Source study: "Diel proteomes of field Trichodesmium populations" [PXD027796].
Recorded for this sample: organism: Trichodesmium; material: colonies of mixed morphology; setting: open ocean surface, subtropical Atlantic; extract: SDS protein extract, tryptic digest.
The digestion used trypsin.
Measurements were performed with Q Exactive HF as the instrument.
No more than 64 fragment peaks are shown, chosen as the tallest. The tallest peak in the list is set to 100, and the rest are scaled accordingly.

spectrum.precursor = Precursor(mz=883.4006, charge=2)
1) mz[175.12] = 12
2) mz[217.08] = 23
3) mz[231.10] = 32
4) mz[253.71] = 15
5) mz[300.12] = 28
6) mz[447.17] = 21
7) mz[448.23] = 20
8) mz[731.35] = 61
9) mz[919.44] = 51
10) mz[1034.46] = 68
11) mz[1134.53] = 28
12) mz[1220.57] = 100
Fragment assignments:
m/z 175.12: y1
m/z 217.08: b2
m/z 231.10: internal-ET
m/z 300.12: b3-H2O
m/z 447.17: b4
m/z 448.23: y3
m/z 731.35: y6
m/z 919.44: y8
m/z 1034.46: y9
m/z 1220.57: y11
Best match: SETEVSVDSTPADC(pam)VR
Posterior probability: 75%